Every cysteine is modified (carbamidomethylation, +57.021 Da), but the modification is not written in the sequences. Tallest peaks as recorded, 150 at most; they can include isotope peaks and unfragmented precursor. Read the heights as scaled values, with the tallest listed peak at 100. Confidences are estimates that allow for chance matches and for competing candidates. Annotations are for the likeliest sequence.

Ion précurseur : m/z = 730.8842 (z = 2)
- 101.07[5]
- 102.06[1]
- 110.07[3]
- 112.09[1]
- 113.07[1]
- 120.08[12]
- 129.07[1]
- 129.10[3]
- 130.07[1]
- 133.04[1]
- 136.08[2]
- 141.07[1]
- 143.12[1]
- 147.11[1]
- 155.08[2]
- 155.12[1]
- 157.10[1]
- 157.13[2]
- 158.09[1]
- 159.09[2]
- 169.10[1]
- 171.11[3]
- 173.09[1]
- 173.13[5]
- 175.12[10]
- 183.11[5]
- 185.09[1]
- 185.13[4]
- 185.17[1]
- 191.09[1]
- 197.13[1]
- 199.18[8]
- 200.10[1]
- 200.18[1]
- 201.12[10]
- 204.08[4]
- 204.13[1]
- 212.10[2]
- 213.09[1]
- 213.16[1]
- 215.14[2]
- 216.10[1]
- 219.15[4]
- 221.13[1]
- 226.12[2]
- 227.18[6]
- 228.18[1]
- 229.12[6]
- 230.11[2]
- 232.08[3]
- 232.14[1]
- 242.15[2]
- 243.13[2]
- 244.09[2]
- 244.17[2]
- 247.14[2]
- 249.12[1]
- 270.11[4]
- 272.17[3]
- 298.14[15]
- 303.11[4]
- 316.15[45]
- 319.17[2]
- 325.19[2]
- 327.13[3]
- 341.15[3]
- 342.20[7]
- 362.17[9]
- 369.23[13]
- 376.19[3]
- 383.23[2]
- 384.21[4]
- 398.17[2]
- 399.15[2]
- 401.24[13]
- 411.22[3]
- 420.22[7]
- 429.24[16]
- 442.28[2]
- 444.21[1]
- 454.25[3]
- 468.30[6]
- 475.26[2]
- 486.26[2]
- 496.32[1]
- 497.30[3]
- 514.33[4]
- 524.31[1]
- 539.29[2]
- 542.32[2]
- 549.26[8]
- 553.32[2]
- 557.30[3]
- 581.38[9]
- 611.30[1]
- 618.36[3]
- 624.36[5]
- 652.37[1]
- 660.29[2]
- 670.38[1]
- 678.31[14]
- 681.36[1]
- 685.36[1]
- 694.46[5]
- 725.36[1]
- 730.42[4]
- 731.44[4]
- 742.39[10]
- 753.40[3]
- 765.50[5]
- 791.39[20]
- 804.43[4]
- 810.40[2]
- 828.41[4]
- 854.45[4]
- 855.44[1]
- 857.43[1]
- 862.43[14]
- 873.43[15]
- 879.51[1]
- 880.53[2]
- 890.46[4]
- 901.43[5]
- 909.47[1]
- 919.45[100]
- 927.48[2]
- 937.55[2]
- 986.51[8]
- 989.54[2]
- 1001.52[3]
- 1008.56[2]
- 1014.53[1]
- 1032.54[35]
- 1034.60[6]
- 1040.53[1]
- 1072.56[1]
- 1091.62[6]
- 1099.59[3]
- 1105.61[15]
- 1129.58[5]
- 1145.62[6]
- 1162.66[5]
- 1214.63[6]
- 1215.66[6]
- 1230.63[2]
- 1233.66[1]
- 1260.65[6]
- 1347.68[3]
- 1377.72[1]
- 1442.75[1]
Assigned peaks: y1 +R = 175.12, y2 +G = 232.14, y3 +S = 319.17, y4 +T = 420.22, y5 +E = 549.26, y6 +E = 678.31, y7 +L = 791.39, y8 +A = 862.43, y9 +G = 919.45, y10 +L = 1032.54, y11 +L = 1145.62, y12 +D = 1260.65, y13 +S = 1347.68, b2 +LS = 201.12, b3 +D = 316.15, b4 +L = 429.24, b5 +L = 542.32, b7 +GA = 670.38, y1-NH3 = 158.09, y6-H2O = 660.29, y9-H2O = 901.43, b2-H2O = 183.11, b3-H2O = 298.14, b4-H2O = 411.22, b5-H2O = 524.31, b7-H2O = 652.37, a2 = 173.13, a4 = 401.24, a5 = 514.33, internal-GA-CO = 101.07, internal-GA = 129.07, internal-LG-CO = 143.12, internal-AL-CO = 157.13, internal-LG = 171.11, internal-AL = 185.13, internal-LL-CO = 199.18, internal-LE-CO = 215.14, internal-LL = 227.18, internal-DL = 229.12, internal-LGA = 242.15, internal-LE = 243.13, internal-DLL = 342.20, immonium E = 102.06, immonium R-NH3 = 112.09, internal-LL-CO M+1 = 200.18, internal-LL M+1 = 228.18
Peptide call: LSDLLGALEETSGR
Probability: 99%
Precursor error: +1.4 ppm
Explained intensity: 56%
Bond coverage: 13 of 13
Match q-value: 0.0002
Organism: Streptomyces rimosus
Precursor neutral mass: 1459.754 Da
Residues the ladder does not order: none

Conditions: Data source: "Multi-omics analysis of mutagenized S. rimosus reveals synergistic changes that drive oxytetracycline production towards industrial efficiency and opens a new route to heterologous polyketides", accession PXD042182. In terms of species, the sample is from Streptomyces rimosus subsp. rimosus. Digestion protease: trypsin. The mass spectrometer was Q Exactive HF. Peaks come from MaxQuant's processed lists, in which most multiply charged fragments are given as 1+.